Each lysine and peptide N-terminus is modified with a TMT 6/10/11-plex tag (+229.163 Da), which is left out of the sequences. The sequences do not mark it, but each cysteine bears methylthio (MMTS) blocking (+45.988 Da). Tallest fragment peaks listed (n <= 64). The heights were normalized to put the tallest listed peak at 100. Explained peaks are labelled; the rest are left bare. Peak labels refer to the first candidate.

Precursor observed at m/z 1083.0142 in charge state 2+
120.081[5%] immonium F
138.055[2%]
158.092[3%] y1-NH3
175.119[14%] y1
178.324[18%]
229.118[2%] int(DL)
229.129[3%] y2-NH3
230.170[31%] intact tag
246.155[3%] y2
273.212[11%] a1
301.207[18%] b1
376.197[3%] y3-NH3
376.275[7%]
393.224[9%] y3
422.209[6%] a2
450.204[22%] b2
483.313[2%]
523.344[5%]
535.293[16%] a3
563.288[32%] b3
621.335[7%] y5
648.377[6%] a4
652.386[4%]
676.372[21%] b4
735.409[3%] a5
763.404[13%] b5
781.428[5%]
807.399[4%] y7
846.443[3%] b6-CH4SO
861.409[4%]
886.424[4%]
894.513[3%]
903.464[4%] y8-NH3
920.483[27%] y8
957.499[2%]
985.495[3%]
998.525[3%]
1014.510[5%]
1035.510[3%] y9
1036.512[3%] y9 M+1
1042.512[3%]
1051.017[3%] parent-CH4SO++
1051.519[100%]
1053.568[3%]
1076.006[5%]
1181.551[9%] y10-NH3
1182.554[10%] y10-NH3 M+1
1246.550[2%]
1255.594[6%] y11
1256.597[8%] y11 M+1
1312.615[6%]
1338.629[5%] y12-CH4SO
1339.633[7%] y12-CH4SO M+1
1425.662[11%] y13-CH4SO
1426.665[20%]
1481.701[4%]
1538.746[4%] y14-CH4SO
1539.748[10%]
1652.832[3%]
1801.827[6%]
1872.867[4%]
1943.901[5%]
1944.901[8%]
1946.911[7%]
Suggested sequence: ACLISM[+15.9949]GYDLGEVEFAR (confidence 0.99)
Modified residues: oxidation on M6; Elemental formula: C91[13C]4H150N21[15N]O29S3; Bonds covered: 13 of 16; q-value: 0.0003; Protein match: Alpha-actinin-3 (Actn3, O88990); Organism: Mus musculus; Precursor neutral mass: 2164.014 Da

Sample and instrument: The sample comes from Mus musculus. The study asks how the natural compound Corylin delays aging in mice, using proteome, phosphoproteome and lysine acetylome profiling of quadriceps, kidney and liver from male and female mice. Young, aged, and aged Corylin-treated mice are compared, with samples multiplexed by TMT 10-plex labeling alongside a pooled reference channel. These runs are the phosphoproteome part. Sample details: strain: C57BL/6J; material: quadriceps muscle; extract: TiO2 phosphopeptide enrichment (acetyl-lysine flow-through); sex: female; mixed groups: young, aged, aged + Corylin, pooled reference. enzyme=trypsin. Acquired on Orbitrap Fusion Lumos.